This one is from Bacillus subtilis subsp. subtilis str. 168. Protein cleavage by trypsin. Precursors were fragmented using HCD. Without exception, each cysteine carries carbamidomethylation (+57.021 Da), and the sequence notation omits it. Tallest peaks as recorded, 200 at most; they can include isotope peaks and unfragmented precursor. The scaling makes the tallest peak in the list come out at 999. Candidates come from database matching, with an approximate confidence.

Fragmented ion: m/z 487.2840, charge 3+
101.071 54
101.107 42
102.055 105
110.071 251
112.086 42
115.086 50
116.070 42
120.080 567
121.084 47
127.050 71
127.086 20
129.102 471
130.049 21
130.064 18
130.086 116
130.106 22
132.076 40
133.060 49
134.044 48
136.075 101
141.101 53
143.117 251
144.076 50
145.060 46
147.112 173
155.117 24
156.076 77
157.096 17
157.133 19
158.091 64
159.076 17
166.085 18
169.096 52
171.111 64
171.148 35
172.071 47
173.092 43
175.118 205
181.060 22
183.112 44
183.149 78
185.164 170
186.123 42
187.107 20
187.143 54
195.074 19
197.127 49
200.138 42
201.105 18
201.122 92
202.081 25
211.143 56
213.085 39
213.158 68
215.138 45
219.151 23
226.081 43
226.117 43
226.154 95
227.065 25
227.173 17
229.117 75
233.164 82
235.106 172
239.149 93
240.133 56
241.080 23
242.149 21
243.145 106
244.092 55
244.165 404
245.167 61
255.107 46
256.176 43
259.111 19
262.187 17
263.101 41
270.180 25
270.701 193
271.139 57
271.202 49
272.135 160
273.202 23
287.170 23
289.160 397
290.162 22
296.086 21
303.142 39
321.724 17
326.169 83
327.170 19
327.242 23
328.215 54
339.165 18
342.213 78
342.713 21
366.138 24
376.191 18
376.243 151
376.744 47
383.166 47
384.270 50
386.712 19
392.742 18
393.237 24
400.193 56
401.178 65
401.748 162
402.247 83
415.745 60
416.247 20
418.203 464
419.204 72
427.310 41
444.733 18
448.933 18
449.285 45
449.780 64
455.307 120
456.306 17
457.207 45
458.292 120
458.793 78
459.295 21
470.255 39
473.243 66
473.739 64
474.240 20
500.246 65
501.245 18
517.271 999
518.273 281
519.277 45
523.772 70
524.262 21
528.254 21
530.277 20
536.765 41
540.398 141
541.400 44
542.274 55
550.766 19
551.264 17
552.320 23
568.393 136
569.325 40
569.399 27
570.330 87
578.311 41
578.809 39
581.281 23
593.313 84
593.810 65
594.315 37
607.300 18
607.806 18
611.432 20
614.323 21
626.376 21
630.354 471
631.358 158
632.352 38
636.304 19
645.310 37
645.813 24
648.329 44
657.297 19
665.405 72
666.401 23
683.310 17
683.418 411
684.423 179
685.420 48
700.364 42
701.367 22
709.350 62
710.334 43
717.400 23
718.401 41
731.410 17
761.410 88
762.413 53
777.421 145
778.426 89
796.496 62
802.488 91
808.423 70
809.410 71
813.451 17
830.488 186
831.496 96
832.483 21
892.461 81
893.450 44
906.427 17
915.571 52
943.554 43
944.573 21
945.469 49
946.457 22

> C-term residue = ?
That is arginine (R).

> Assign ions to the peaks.
175.12 (y_1), 289.16 (y_2), 418.20 (y_3), 517.27 (y_4), 630.35 (y_5), 777.42 (y_6), 256.18 (b_2), 384.27 (b_3), 455.31 (b_4), 568.39 (b_5), 683.42 (b_6), 342.21 (b_6^2+), 830.49 (b_7), 415.75 (b_7^2+), 158.09 (y_1-NH3), 272.14 (y_2-NH3), 400.19 (y_3-H2O), 401.18 (y_3-NH3), 500.25 (y_4-NH3), 530.28 (y_9-NH3^2+), 239.15 (b_2-NH3), 120.08 (b_2-NH3^2+), 219.15 (b_4-H2O^2+), 665.41 (b_6-H2O), 813.45 (b_7-NH3), 427.31 (a_4), 540.40 (a_5), 802.49 (a_7), 185.16 (int. LV-CO), 200.14 (int. KA), 201.12 (int. ID-CO), 213.16 (int. LV), 226.08 (int. EN-H2O), 229.12 (int. ID), 235.11 (int. DF-CO), 244.09 (int. EN), 263.10 (int. DF), 101.11 (imm K), 102.06 (imm E), 112.09 (imm R-NH3), 290.16 (y_2 isotope), 342.71 (b_6^2+ isotope), 416.25 (b_7^2+ isotope), 419.20 (y_3 isotope), 501.25 (y_4-NH3 isotope), 518.27 (y_4 isotope), 519.28 (y_4 2nd isotope), 541.40 (a_5 isotope), 569.40 (b_5 isotope), 631.36 (y_5 isotope), 684.42 (b_6 isotope), 685.42 (b_6 2nd isotope), 778.43 (y_6 isotope), 831.50 (b_7 isotope)

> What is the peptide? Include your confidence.
1. VRKAIDFLVENR [almost certain, 99%]

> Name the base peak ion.
The m/z 517.271 peak is y_4, meaning the last 4 residues (VENR), charge 1+.